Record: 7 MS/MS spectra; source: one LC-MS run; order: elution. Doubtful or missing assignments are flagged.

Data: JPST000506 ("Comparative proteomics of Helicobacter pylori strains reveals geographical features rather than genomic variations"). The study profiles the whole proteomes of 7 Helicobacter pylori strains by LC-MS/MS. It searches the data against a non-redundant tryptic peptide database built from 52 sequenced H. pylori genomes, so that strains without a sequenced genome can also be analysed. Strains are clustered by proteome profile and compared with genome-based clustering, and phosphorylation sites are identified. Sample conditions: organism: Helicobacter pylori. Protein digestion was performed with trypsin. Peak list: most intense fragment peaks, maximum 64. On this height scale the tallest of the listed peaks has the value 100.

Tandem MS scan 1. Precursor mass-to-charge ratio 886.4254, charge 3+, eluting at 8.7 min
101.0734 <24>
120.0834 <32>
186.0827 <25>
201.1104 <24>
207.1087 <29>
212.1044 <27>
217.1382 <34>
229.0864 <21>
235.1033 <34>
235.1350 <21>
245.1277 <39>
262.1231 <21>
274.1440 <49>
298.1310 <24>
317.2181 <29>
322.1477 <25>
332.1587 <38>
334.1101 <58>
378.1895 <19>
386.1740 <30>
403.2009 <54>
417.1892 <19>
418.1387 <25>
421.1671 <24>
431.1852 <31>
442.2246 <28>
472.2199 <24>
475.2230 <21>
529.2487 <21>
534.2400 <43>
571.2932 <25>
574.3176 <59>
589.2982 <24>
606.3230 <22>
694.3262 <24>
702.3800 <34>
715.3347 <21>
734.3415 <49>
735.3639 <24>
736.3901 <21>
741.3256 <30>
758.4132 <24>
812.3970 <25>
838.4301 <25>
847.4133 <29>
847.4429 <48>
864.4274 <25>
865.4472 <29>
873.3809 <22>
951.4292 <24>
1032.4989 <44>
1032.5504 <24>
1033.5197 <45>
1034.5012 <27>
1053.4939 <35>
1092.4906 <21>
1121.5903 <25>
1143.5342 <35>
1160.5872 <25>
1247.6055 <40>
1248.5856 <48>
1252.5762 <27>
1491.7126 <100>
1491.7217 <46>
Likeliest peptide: SVSFSVISMDLPFSQGQIC[Carbamidomethyl]GAEGIK (good, 90%)
Fragment annotation:
101.0734 <24> (?)
120.0834 <32> (F immonium)
186.0827 <25> (?)
201.1104 <24> (?)
207.1087 <29> (?)
212.1044 <27> (?)
217.1382 <34> (?)
229.0864 <21> (?)
235.1033 <34> (?)
235.1350 <21> (?)
245.1277 <39> (?)
262.1231 <21> (?)
274.1440 <49> (b3+)
298.1310 <24> (?)
317.2181 <29> (y3+)
322.1477 <25> (?)
332.1587 <38> (int. PFS)
334.1101 <58> (?)
378.1895 <19> (?)
386.1740 <30> (?)
403.2009 <54> (b4-H2O+)
417.1892 <19> (?)
418.1387 <25> (int. C[Carbamidomethyl]GAE)
421.1671 <24> (?)
431.1852 <31> (?)
442.2246 <28> (?)
472.2199 <24> (?)
475.2230 <21> (?)
529.2487 <21> (?)
534.2400 <43> (?)
571.2932 <25> (?)
574.3176 <59> (y6+)
589.2982 <24> (b6-H2O+)
606.3230 <22> (?)
694.3262 <24> (?)
702.3800 <34> (b7-H2O+)
715.3347 <21> (?)
734.3415 <49> (y7+)
735.3639 <24> (?)
736.3901 <21> (?)
741.3256 <30> (?)
758.4132 <24> (?)
812.3970 <25> (?)
838.4301 <25> (?)
847.4133 <29> (?)
847.4429 <48> (y8+)
864.4274 <25> (?)
865.4472 <29> (?)
873.3809 <22> (?)
951.4292 <24> (?)
1032.4989 <44> (y10+)
1032.5504 <24> (?)
1033.5197 <45> (?)
1034.5012 <27> (?)
1053.4939 <35> (b10+)
1092.4906 <21> (?)
1121.5903 <25> (?)
1143.5342 <35> (y11-NH3+)
1160.5872 <25> (y11+)
1247.6055 <40> (y12+)
1248.5856 <48> (?)
1252.5762 <27> (?)
1491.7126 <100> (?)
1491.7217 <46> (y14+)

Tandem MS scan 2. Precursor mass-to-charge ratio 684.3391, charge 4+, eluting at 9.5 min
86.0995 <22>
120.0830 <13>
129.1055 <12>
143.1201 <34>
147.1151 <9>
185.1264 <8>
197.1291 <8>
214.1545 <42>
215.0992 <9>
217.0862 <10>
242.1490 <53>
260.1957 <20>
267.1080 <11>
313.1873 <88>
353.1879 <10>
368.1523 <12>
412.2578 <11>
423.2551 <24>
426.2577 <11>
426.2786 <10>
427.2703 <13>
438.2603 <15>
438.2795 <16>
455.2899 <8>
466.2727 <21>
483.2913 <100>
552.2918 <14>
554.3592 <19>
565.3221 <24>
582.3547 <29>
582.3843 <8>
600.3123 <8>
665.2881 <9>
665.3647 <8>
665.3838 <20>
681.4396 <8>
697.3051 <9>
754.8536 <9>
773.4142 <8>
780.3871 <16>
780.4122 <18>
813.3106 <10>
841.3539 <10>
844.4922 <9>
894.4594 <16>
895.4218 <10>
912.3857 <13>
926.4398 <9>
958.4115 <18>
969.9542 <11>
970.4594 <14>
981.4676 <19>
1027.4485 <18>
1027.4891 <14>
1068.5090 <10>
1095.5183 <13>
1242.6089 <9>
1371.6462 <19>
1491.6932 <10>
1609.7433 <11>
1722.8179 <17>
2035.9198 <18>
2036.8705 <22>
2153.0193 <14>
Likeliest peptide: [Carbamidomethyl]-LAALGVVDSEITHEFNSNDLEYLK (fair, 75%)
Fragment annotation:
86.0995 <22> (?)
120.0830 <13> (F immonium)
129.1055 <12> (?)
143.1201 <34> (a1+)
147.1151 <9> (y1+)
185.1264 <8> (int. AL)
197.1291 <8> (?)
214.1545 <42> (a2+)
215.0992 <9> (?)
217.0862 <10> (?)
242.1490 <53> (b2+)
260.1957 <20> (y2+)
267.1080 <11> (int. HE)
313.1873 <88> (b3+)
353.1879 <10> (?)
368.1523 <12> (?)
412.2578 <11> (?)
423.2551 <24> (y3+)
426.2577 <11> (?)
426.2786 <10> (b4+)
427.2703 <13> (?)
438.2603 <15> (?)
438.2795 <16> (?)
455.2899 <8> (?)
466.2727 <21> (?)
483.2913 <100> (b5+)
552.2918 <14> (y4+)
554.3592 <19> (?)
565.3221 <24> (?)
582.3547 <29> (b6+)
582.3843 <8> (?)
600.3123 <8> (?)
665.2881 <9> (?)
665.3647 <8> (?)
665.3838 <20> (y5+)
681.4396 <8> (b7+)
697.3051 <9> (?)
754.8536 <9> (y12++)
773.4142 <8> (?)
780.3871 <16> (?)
780.4122 <18> (y6+)
813.3106 <10> (?)
841.3539 <10> (?)
844.4922 <9> (?)
894.4594 <16> (y7+)
895.4218 <10> (?)
912.3857 <13> (?)
926.4398 <9> (y15++)
958.4115 <18> (?)
969.9542 <11> (y16++)
970.4594 <14> (y16++ 13C)
981.4676 <19> (?)
1027.4485 <18> (?)
1027.4891 <14> (y17++)
1068.5090 <10> (y18-NH3++)
1095.5183 <13> (y9+)
1242.6089 <9> (y10+)
1371.6462 <19> (y11+)
1491.6932 <10> (y12-NH3+)
1609.7433 <11> (y13+)
1722.8179 <17> (y14+)
2035.9198 <18> (y17-H2O+)
2036.8705 <22> (y17-NH3+)
2153.0193 <14> (y18+)

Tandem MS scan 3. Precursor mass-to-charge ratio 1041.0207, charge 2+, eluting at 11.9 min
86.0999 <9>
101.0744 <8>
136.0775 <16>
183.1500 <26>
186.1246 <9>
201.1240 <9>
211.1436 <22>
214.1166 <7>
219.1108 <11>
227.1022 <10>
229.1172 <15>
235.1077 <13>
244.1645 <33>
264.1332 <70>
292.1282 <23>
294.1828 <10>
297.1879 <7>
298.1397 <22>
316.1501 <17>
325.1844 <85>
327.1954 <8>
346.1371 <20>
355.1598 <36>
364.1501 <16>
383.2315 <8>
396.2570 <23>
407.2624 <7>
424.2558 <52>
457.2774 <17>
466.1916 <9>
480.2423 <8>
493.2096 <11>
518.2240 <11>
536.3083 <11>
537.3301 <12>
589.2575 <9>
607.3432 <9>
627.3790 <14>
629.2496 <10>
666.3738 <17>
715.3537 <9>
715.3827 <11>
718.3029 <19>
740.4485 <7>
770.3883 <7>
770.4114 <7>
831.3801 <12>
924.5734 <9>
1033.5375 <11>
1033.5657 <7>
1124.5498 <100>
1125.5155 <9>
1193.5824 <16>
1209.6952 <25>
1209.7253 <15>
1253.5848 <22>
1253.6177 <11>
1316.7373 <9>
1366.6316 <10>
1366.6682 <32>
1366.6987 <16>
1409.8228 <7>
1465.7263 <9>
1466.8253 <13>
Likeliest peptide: [Carbamidomethyl]-AYPLNVLEPEQYAELFK (fair, 70%)
Fragment annotation:
86.0999 <9> (?)
101.0744 <8> (?)
136.0775 <16> (Y immonium)
183.1500 <26> (?)
186.1246 <9> (?)
201.1240 <9> (?)
211.1436 <22> (?)
214.1166 <7> (?)
219.1108 <11> (?)
227.1022 <10> (?)
229.1172 <15> (?)
235.1077 <13> (?)
244.1645 <33> (?)
264.1332 <70> (a2+)
292.1282 <23> (b2+)
294.1828 <10> (y2+)
297.1879 <7> (?)
298.1397 <22> (?)
316.1501 <17> (?)
325.1844 <85> (?)
327.1954 <8> (?)
346.1371 <20> (?)
355.1598 <36> (int. PEQ)
364.1501 <16> (int. YAE)
383.2315 <8> (?)
396.2570 <23> (?)
407.2624 <7> (y3+)
424.2558 <52> (int. PLNV)
457.2774 <17> (?)
466.1916 <9> (?)
480.2423 <8> (?)
493.2096 <11> (?)
518.2240 <11> (int. PEQY)
536.3083 <11> (y4+)
537.3301 <12> (?)
589.2575 <9> (?)
607.3432 <9> (y5+)
627.3790 <14> (?)
629.2496 <10> (?)
666.3738 <17> (?)
715.3537 <9> (?)
715.3827 <11> (b6+)
718.3029 <19> (int. PEQYAE)
740.4485 <7> (?)
770.3883 <7> (?)
770.4114 <7> (y6+)
831.3801 <12> (?)
924.5734 <9> (?)
1033.5375 <11> (?)
1033.5657 <7> (?)
1124.5498 <100> (y9+)
1125.5155 <9> (?)
1193.5824 <16> (?)
1209.6952 <25> (?)
1209.7253 <15> (?)
1253.5848 <22> (?)
1253.6177 <11> (y10+)
1316.7373 <9> (?)
1366.6316 <10> (?)
1366.6682 <32> (?)
1366.6987 <16> (y11+)
1409.8228 <7> (?)
1465.7263 <9> (?)
1466.8253 <13> (?)

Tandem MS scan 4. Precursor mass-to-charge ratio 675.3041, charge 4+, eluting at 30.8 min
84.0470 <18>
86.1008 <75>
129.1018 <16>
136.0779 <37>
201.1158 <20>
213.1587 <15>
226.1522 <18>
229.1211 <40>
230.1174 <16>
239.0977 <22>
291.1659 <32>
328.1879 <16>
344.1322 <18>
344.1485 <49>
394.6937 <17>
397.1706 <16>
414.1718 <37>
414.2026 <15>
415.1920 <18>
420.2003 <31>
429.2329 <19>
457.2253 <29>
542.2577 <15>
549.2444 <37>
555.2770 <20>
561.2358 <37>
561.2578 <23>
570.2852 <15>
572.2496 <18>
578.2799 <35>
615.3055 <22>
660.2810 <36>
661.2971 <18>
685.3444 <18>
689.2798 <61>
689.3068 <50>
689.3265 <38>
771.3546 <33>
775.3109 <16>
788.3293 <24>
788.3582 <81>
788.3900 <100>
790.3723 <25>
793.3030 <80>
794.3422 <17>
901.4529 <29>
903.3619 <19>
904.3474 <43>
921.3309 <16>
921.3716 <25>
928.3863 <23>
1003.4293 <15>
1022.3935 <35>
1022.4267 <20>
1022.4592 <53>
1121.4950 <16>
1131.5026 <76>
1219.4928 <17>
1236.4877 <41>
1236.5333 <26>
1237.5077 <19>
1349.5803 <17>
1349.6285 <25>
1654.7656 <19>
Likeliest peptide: [Carbamidomethyl]-MGLC[Carbamidomethyl]FQVLDDIIDVTQDEEESGK (speculative, 25%)
Fragment annotation:
84.0470 <18> (?)
86.1008 <75> (?)
129.1018 <16> (y1-H2O+)
136.0779 <37> (?)
201.1158 <20> (?)
213.1587 <15> (?)
226.1522 <18> (?)
229.1211 <40> (?)
230.1174 <16> (?)
239.0977 <22> (?)
291.1659 <32> (y3+)
328.1879 <16> (?)
344.1322 <18> (?)
344.1485 <49> (?)
394.6937 <17> (?)
397.1706 <16> (y7++)
414.1718 <37> (?)
414.2026 <15> (?)
415.1920 <18> (?)
420.2003 <31> (?)
429.2329 <19> (?)
457.2253 <29> (?)
542.2577 <15> (?)
549.2444 <37> (y5+)
555.2770 <20> (?)
561.2358 <37> (?)
561.2578 <23> (y10++)
570.2852 <15> (?)
572.2496 <18> (?)
578.2799 <35> (?)
615.3055 <22> (?)
660.2810 <36> (y6-H2O+)
661.2971 <18> (?)
685.3444 <18> (?)
689.2798 <61> (?)
689.3068 <50> (?)
689.3265 <38> (?)
771.3546 <33> (?)
775.3109 <16> (y7-H2O+)
788.3293 <24> (?)
788.3582 <81> (?)
788.3900 <100> (?)
790.3723 <25> (?)
793.3030 <80> (?)
794.3422 <17> (b6+)
901.4529 <29> (?)
903.3619 <19> (y8-H2O+)
904.3474 <43> (y8-NH3+)
921.3309 <16> (?)
921.3716 <25> (y8+)
928.3863 <23> (?)
1003.4293 <15> (?)
1022.3935 <35> (?)
1022.4267 <20> (y9+)
1022.4592 <53> (?)
1121.4950 <16> (b9+)
1131.5026 <76> (?)
1219.4928 <17> (b10-NH3+)
1236.4877 <41> (?)
1236.5333 <26> (b10+)
1237.5077 <19> (?)
1349.5803 <17> (?)
1349.6285 <25> (b11+)
1654.7656 <19> (?)

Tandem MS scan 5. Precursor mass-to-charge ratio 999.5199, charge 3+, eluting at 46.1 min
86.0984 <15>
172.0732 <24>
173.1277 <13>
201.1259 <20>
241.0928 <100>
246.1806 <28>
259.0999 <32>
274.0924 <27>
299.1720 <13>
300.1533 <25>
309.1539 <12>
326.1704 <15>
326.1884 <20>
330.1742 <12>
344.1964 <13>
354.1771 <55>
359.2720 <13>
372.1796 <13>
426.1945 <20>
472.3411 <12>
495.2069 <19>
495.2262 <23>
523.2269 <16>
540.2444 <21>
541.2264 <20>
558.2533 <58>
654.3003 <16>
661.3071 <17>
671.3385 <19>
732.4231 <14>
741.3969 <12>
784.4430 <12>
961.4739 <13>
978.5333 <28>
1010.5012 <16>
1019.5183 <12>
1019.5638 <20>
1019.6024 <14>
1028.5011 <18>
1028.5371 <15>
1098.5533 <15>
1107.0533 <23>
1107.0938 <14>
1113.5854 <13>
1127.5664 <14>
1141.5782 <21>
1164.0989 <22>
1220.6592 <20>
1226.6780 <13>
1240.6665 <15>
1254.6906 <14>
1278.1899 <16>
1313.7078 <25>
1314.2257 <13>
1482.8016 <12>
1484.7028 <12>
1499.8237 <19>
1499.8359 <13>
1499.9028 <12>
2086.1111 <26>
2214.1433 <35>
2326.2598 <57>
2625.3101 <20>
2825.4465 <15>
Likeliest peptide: [Carbamidomethyl]-GGSIADIIQEGWNVPNRIPYASELLVK (tentative, 40%)
Fragment annotation:
86.0984 <15> (L/I immonium)
172.0732 <24> (b2+)
173.1277 <13> (?)
201.1259 <20> (?)
241.0928 <100> (b3-H2O+)
246.1806 <28> (y2+)
259.0999 <32> (b3+)
274.0924 <27> (?)
299.1720 <13> (?)
300.1533 <25> (int. IAD)
309.1539 <12> (?)
326.1704 <15> (?)
326.1884 <20> (?)
330.1742 <12> (?)
344.1964 <13> (?)
354.1771 <55> (b4-H2O+)
359.2720 <13> (y3+)
372.1796 <13> (?)
426.1945 <20> (?)
472.3411 <12> (y4+)
495.2069 <19> (?)
495.2262 <23> (?)
523.2269 <16> (?)
540.2444 <21> (b6-H2O+)
541.2264 <20> (?)
558.2533 <58> (b6+)
654.3003 <16> (?)
661.3071 <17> (?)
671.3385 <19> (b7+)
732.4231 <14> (?)
741.3969 <12> (?)
784.4430 <12> (?)
961.4739 <13> (?)
978.5333 <28> (y17++)
1010.5012 <16> (?)
1019.5183 <12> (?)
1019.5638 <20> (y9+)
1019.6024 <14> (?)
1028.5011 <18> (?)
1028.5371 <15> (?)
1098.5533 <15> (b11+)
1107.0533 <23> (?)
1107.0938 <14> (y19++)
1113.5854 <13> (?)
1127.5664 <14> (?)
1141.5782 <21> (?)
1164.0989 <22> (?)
1220.6592 <20> (?)
1226.6780 <13> (?)
1240.6665 <15> (?)
1254.6906 <14> (?)
1278.1899 <16> (?)
1313.7078 <25> (?)
1314.2257 <13> (?)
1482.8016 <12> (?)
1484.7028 <12> (?)
1499.8237 <19> (?)
1499.8359 <13> (y13+)
1499.9028 <12> (?)
2086.1111 <26> (?)
2214.1433 <35> (?)
2326.2598 <57> (y20+)
2625.3101 <20> (?)
2825.4465 <15> (?)

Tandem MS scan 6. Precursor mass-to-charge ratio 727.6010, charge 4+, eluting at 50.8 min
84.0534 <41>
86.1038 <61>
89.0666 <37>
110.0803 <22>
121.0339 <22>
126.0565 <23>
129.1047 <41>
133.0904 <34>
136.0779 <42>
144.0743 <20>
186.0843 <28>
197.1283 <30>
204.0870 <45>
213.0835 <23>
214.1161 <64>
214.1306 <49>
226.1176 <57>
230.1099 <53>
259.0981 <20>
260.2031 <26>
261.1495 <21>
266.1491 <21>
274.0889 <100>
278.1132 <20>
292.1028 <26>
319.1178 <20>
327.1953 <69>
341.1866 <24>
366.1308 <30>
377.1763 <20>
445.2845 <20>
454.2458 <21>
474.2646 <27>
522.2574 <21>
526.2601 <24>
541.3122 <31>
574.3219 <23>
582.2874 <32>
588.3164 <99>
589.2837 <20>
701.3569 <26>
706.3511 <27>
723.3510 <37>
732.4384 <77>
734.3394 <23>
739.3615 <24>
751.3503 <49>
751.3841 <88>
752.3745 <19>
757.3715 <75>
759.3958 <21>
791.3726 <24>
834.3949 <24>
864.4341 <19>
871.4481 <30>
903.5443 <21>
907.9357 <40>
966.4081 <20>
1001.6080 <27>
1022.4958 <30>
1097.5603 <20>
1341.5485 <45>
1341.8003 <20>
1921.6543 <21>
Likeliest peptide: [Carbamidomethyl]-VGIFNYITQFVNIHQEEEDENALK (tentative, 40%)
Fragment annotation:
84.0534 <41> (?)
86.1038 <61> (?)
89.0666 <37> (?)
110.0803 <22> (?)
121.0339 <22> (?)
126.0565 <23> (?)
129.1047 <41> (a1+)
133.0904 <34> (?)
136.0779 <42> (Y immonium)
144.0743 <20> (?)
186.0843 <28> (?)
197.1283 <30> (?)
204.0870 <45> (?)
213.0835 <23> (?)
214.1161 <64> (b2+)
214.1306 <49> (?)
226.1176 <57> (?)
230.1099 <53> (?)
259.0981 <20> (?)
260.2031 <26> (?)
261.1495 <21> (?)
266.1491 <21> (?)
274.0889 <100> (?)
278.1132 <20> (?)
292.1028 <26> (?)
319.1178 <20> (?)
327.1953 <69> (?)
341.1866 <24> (?)
366.1308 <30> (?)
377.1763 <20> (?)
445.2845 <20> (y4+)
454.2458 <21> (?)
474.2646 <27> (b4+)
522.2574 <21> (?)
526.2601 <24> (?)
541.3122 <31> (?)
574.3219 <23> (y5+)
582.2874 <32> (?)
588.3164 <99> (b5+)
589.2837 <20> (?)
701.3569 <26> (?)
706.3511 <27> (?)
723.3510 <37> (precursor-NH3++++)
732.4384 <77> (?)
734.3394 <23> (b6-NH3+)
739.3615 <24> (?)
751.3503 <49> (?)
751.3841 <88> (b6+)
752.3745 <19> (?)
757.3715 <75> (?)
759.3958 <21> (?)
791.3726 <24> (?)
834.3949 <24> (y14++)
864.4341 <19> (?)
871.4481 <30> (?)
903.5443 <21> (?)
907.9357 <40> (y15++)
966.4081 <20> (?)
1001.6080 <27> (?)
1022.4958 <30> (y17++)
1097.5603 <20> (?)
1341.5485 <45> (?)
1341.8003 <20> (?)
1921.6543 <21> (?)

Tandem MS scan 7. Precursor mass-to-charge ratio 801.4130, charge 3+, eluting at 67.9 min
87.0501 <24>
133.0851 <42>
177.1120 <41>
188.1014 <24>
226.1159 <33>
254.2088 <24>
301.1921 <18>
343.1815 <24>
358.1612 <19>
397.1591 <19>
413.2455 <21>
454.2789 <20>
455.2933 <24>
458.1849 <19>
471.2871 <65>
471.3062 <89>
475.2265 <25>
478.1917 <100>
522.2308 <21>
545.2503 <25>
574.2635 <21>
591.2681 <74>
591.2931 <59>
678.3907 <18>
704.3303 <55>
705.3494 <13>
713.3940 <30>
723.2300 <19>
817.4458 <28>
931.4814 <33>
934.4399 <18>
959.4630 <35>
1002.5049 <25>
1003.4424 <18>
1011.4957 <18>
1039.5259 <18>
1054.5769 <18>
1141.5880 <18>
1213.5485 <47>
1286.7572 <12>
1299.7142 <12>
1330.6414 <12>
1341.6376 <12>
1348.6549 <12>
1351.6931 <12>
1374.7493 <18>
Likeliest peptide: [Carbamidomethyl]-SAFDLIINATSASLNNELPLNK (speculative, 35%)
Fragment annotation:
87.0501 <24> (?)
133.0851 <42> (?)
177.1120 <41> (?)
188.1014 <24> (a2+)
226.1159 <33> (?)
254.2088 <24> (?)
301.1921 <18> (?)
343.1815 <24> (?)
358.1612 <19> (?)
397.1591 <19> (?)
413.2455 <21> (?)
454.2789 <20> (?)
455.2933 <24> (?)
458.1849 <19> (?)
471.2871 <65> (y4+)
471.3062 <89> (?)
475.2265 <25> (?)
478.1917 <100> (b4+)
522.2308 <21> (?)
545.2503 <25> (?)
574.2635 <21> (?)
591.2681 <74> (b5+)
591.2931 <59> (?)
678.3907 <18> (?)
704.3303 <55> (?)
705.3494 <13> (?)
713.3940 <30> (?)
723.2300 <19> (?)
817.4458 <28> (b7+)
931.4814 <33> (b8+)
934.4399 <18> (?)
959.4630 <35> (?)
1002.5049 <25> (b9+)
1003.4424 <18> (?)
1011.4957 <18> (?)
1039.5259 <18> (?)
1054.5769 <18> (y9+)
1141.5880 <18> (y10+)
1213.5485 <47> (?)
1286.7572 <12> (?)
1299.7142 <12> (y12+)
1330.6414 <12> (b13-H2O+)
1341.6376 <12> (?)
1348.6549 <12> (b13+)
1351.6931 <12> (?)
1374.7493 <18> (?)